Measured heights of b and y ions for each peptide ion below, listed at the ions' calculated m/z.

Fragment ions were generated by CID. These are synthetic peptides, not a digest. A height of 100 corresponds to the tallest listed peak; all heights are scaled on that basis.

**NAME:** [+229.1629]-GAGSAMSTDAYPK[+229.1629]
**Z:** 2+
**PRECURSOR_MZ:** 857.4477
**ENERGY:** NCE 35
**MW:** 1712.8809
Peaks
1427.704 | 1.00 = y12
1356.667 | 5.00 = y11
1338.620 | 2.00 = b12
1299.645 | 2.00 = y10
1241.567 | 58.98 = b11
1212.613 | 5.00 = y9
1141.576 | 7.00 = y8
1078.504 | 28.00 = b10
1010.536 | 10.00 = y7
1007.467 | 81.01 = b9
923.504 | 5.00 = y6
892.440 | 4.00 = b8
822.456 | 7.00 = y5
791.392 | 8.00 = b7
707.429 | 64.01 = y4
704.360 | 16.00 = b6
636.392 | 11.00 = y3
573.319 | 11.00 = b5
502.282 | 8.00 = b4
473.328 | 100.00 = y2
415.250 | 3.00 = b3
376.276 | 12.00 = y1
358.229 | 4.00 = b2
287.192 | 2.00 = b1

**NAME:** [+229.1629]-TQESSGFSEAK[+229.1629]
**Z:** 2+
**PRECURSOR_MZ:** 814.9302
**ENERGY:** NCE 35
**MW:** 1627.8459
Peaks
1298.643 | 25.00 = y10
1253.585 | 37.01 = b10
1182.548 | 72.02 = b9
1170.584 | 37.01 = y9
1053.505 | 23.00 = b8
1041.541 | 100.00 = y8
966.473 | 41.99 = b7
954.509 | 47.00 = y7
867.477 | 50.00 = y6
819.405 | 17.00 = b6
762.383 | 32.01 = b5
675.351 | 36.01 = b4
663.387 | 56.98 = y4
588.319 | 83.98 = b3
576.355 | 23.00 = y3
477.758 | 2.00 = y7++
459.276 | 33.01 = b2
447.313 | 93.99 = y2
376.276 | 43.99 = y1
331.218 | 24.00 = b1

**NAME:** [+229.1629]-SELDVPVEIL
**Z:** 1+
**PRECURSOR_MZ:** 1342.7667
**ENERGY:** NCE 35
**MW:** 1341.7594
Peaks
1211.672 | 40.99 = b9
1098.588 | 37.01 = b8
969.545 | 13.00 = b7
870.477 | 5.00 = b6
773.424 | 83.01 = b5
674.356 | 100.00 = b4
570.350 | 1.00 = y5
559.329 | 6.00 = b3
446.245 | 6.00 = b2

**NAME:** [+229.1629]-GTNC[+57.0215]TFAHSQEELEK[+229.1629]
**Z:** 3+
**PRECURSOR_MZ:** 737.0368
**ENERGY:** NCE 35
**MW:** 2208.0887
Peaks
1299.674 | 5.00 = y9
1228.637 | 7.00 = y8
1205.557 | 3.00 = b9
1118.525 | 16.00 = b8
1091.578 | 60.01 = y7
1004.546 | 38.99 = y6
981.466 | 100.00 = b7
961.959 | 4.00 = y14++
917.417 | 23.00 = b14++
911.436 | 16.00 = y13++
910.429 | 37.99 = b6
876.488 | 50.98 = y5
854.414 | 7.00 = y12++
852.896 | 33.01 = b13++
796.354 | 62.01 = b12++
774.399 | 8.00 = y11++
763.361 | 18.01 = b5
747.445 | 38.99 = y4
723.875 | 11.00 = y10++
667.311 | 38.99 = b10++
662.313 | 5.00 = b4
650.341 | 17.00 = y9++
618.402 | 49.00 = y3
614.822 | 39.99 = y8++
603.282 | 54.98 = b9++
559.766 | 34.01 = b8++
546.293 | 29.00 = y7++
505.318 | 37.99 = y2
502.282 | 5.00 = b3
388.239 | 9.00 = b2
376.276 | 37.99 = y1
309.705 | 2.00 = y3++
287.192 | 3.00 = b1

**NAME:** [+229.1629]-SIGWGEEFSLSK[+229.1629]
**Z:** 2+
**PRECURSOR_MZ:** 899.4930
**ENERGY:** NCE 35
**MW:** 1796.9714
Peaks
1481.784 | 28.00 = y11
1422.710 | 20.00 = b11
1368.700 | 91.99 = y10
1335.678 | 20.00 = b10
1311.678 | 32.01 = y9
1222.594 | 26.00 = b9
1135.562 | 34.01 = b8
1125.599 | 100.00 = y8
1068.578 | 22.00 = y7
988.494 | 58.98 = b7
939.535 | 50.00 = y6
859.451 | 50.98 = b6
810.492 | 66.02 = y5
741.396 | 3.00 = y11++
730.409 | 23.00 = b5
673.387 | 50.00 = b4
663.424 | 52.98 = y4
576.392 | 26.00 = y3
487.308 | 49.00 = b3
463.308 | 52.00 = y2
430.286 | 37.01 = b2
376.276 | 28.00 = y1
317.202 | 30.00 = b1

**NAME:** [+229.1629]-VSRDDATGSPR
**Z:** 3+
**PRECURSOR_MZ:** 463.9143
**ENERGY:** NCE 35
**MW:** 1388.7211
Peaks
703.337 | 4.00 = y7
608.312 | 5.00 = b10++
588.310 | 37.01 = y6
559.786 | 12.00 = b9++
531.252 | 2.00 = y10++
517.273 | 8.00 = y5
516.270 | 2.00 = b8++
487.736 | 1.00 = y9++
437.235 | 4.00 = b6++
416.271 | 8.00 = b2
401.716 | 100.00 = b5++
359.204 | 2.00 = y3
344.203 | 13.00 = b4++
329.239 | 1.00 = b1
286.690 | 3.00 = b3++
272.172 | 1.00 = y2
175.119 | 3.00 = y1

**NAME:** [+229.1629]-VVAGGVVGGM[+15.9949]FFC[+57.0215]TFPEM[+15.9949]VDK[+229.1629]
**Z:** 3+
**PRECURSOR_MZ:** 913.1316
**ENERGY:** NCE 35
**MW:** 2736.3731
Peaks
1774.886 | 16.00 = b15
1665.785 | 1.00 = y11
1627.817 | 5.00 = b14
1526.770 | 3.00 = b13
1518.717 | 2.00 = y10
1371.649 | 7.00 = y9
1366.739 | 11.00 = b12
1219.671 | 9.00 = b11
1211.618 | 9.00 = y8
1205.078 | 2.00 = y20++
1155.544 | 1.00 = y19++
1120.025 | 2.00 = y18++
1110.570 | 14.00 = y7
1091.515 | 2.00 = y17++
1072.602 | 8.00 = b10
1063.004 | 1.00 = y16++
1013.470 | 5.00 = y15++
963.502 | 100.00 = y6
935.425 | 1.00 = y13++
925.567 | 2.00 = b9
868.545 | 6.00 = b8
866.449 | 5.00 = y5
833.396 | 7.00 = y11++
811.524 | 21.00 = b7
759.862 | 9.00 = y10++
737.406 | 5.00 = y4
712.456 | 10.00 = b6
686.328 | 9.00 = y9++
613.387 | 2.00 = b5
606.313 | 4.00 = y8++
590.371 | 8.00 = y3
556.366 | 15.00 = b4
499.344 | 2.00 = b3
491.303 | 12.00 = y2
482.255 | 30.00 = y6++
428.307 | 4.00 = b2
376.276 | 10.00 = y1
329.239 | 2.00 = b1

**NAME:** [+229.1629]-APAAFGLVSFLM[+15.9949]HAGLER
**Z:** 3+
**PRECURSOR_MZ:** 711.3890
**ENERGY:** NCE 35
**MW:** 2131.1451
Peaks
1450.797 | 4.00 = b12
1303.761 | 10.00 = b11
1275.651 | 7.00 = y11
1190.677 | 4.00 = b10
1176.583 | 37.01 = y10
1089.551 | 16.00 = y9
1043.609 | 13.00 = b9
979.524 | 37.01 = b17++
956.577 | 35.01 = b8
942.483 | 29.00 = y8
916.480 | 26.00 = y17++
915.003 | 20.00 = b16++
858.461 | 35.01 = b15++
857.508 | 58.01 = b7
832.435 | 1.00 = y15++
829.950 | 49.00 = b14++
829.398 | 60.99 = y7
794.431 | 23.00 = b13++
744.424 | 100.00 = b6
723.382 | 6.00 = y13++
694.871 | 18.99 = y12++
687.403 | 30.00 = b5
682.363 | 85.99 = y6
638.329 | 31.01 = y11++
588.795 | 41.99 = y10++
545.304 | 64.01 = y5
540.334 | 39.99 = b4
474.267 | 49.00 = y4
471.745 | 8.00 = y8++
469.297 | 5.00 = b3
417.246 | 5.00 = y3
415.203 | 12.00 = y7++
398.260 | 3.00 = b2
341.685 | 12.00 = y6++
304.162 | 6.00 = y2
301.207 | 11.00 = b1
273.156 | 3.00 = y5++

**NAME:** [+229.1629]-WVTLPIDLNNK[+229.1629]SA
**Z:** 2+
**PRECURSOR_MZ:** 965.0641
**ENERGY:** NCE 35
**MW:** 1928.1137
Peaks
1513.879 | 15.00 = y12
1414.810 | 36.01 = y11
1313.763 | 21.00 = y10
1281.740 | 5.00 = b9
1200.679 | 97.02 = y9
1167.698 | 8.00 = b8
1054.613 | 29.00 = b7
990.542 | 10.00 = y7
939.586 | 20.00 = b6
920.540 | 89.99 = b12++
877.024 | 18.01 = b11++
875.515 | 100.00 = y6
826.502 | 9.00 = b5
762.431 | 24.00 = y5
757.443 | 7.00 = y12++
729.450 | 39.99 = b4
707.909 | 9.00 = y11++
657.385 | 9.00 = y10++
648.388 | 14.00 = y4
616.366 | 22.00 = b3
552.317 | 2.00 = y8++
534.345 | 7.00 = y3
515.318 | 20.00 = b2
495.775 | 3.00 = y7++
438.261 | 3.00 = y6++
416.250 | 16.00 = b1

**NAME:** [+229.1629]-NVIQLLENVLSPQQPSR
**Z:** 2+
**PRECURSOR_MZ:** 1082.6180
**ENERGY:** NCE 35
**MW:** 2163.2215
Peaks
1806.032 | 14.00 = b14
1721.954 | 22.00 = y15
1677.974 | 2.00 = b13
1608.870 | 25.00 = y14
1480.812 | 28.00 = y13
1452.862 | 58.01 = b11
1367.728 | 35.01 = y12
1365.830 | 47.00 = b10
1254.644 | 39.99 = y11
1252.746 | 56.98 = b9
1153.678 | 30.00 = b8
1125.601 | 37.99 = y10
1039.635 | 33.01 = b7
1011.558 | 14.00 = y9
912.490 | 46.00 = y8
910.592 | 24.00 = b6
804.939 | 18.01 = y14++
799.406 | 100.00 = y7
797.508 | 39.99 = b5
712.374 | 81.01 = y6
684.424 | 43.99 = b4
615.321 | 5.00 = y5
563.304 | 4.00 = y10++
556.366 | 33.01 = b3
506.283 | 4.00 = y9++
487.262 | 11.00 = y4
443.282 | 22.00 = b2
359.204 | 6.00 = y3
344.213 | 21.00 = b1

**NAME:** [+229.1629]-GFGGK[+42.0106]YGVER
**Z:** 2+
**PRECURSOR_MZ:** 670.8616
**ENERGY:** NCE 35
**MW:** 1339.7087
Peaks
1166.604 | 81.01 = b9
1054.532 | 29.00 = y9
1037.562 | 54.00 = b8
938.493 | 66.02 = b7
907.463 | 54.98 = y8
881.472 | 60.01 = b6
850.442 | 17.00 = y7
793.420 | 7.00 = y6
718.409 | 100.00 = b5
623.315 | 22.00 = y5
548.303 | 15.00 = b4
527.769 | 1.00 = y9++
519.284 | 1.00 = b8++
491.282 | 17.00 = b3
469.750 | 9.00 = b7++
460.251 | 21.00 = y4
441.240 | 6.00 = b6++
434.260 | 26.00 = b2
425.725 | 4.00 = y7++
403.230 | 3.00 = y3
359.708 | 17.00 = b5++
304.162 | 5.00 = y2
287.192 | 38.99 = b1

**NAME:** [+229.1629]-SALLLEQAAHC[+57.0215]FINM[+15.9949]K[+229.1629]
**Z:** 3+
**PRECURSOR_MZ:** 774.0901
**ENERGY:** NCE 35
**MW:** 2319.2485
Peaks
1194.596 | 20.00 = y7
1126.667 | 79.98 = b9
1057.537 | 60.01 = y6
1055.630 | 30.00 = b8
984.593 | 20.00 = b7
972.997 | 20.00 = b15++
899.480 | 39.99 = b14++
897.507 | 50.00 = y5
856.534 | 39.99 = b6
842.458 | 100.00 = b13++
785.916 | 30.00 = b12++
750.438 | 39.99 = y4
732.868 | 20.00 = y10++
727.492 | 50.00 = b5
637.354 | 70.02 = y3
633.320 | 60.01 = y8++
632.367 | 50.00 = b10++
614.407 | 39.99 = b4
597.802 | 30.00 = y7++
529.272 | 39.99 = y6++
523.311 | 10.00 = y2
501.323 | 20.00 = b3
376.276 | 39.99 = y1

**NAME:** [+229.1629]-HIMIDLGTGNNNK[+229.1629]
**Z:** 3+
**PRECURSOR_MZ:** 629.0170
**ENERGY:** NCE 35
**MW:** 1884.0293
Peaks
1281.682 | 1.00 = b10
1167.639 | 8.00 = b9
1161.606 | 1.00 = y9
1110.618 | 13.00 = b8
1046.579 | 1.00 = y8
1009.570 | 22.00 = b7
952.549 | 43.99 = b6
933.495 | 22.00 = y7
876.474 | 10.00 = y6
839.465 | 50.00 = b5
775.426 | 35.01 = y5
759.911 | 9.00 = y12++
755.388 | 40.99 = b12++
724.438 | 27.00 = b4
718.405 | 38.99 = y4
703.369 | 2.00 = y11++
698.366 | 52.00 = b11++
641.345 | 42.99 = b10++
637.849 | 2.00 = y10++
611.354 | 100.00 = b3
604.362 | 48.00 = y3
584.323 | 27.00 = b9++
581.307 | 13.00 = y9++
555.813 | 66.02 = b8++
523.793 | 36.01 = y8++
505.289 | 54.00 = b7++
490.319 | 62.01 = y2
480.313 | 5.00 = b2
476.778 | 77.00 = b6++
467.251 | 42.99 = y7++
438.740 | 42.99 = y6++
420.236 | 74.02 = b5++
388.217 | 18.99 = y5++
376.276 | 60.01 = y1
367.229 | 4.00 = b1
362.723 | 11.00 = b4++
359.706 | 10.00 = y4++
302.684 | 5.00 = y3++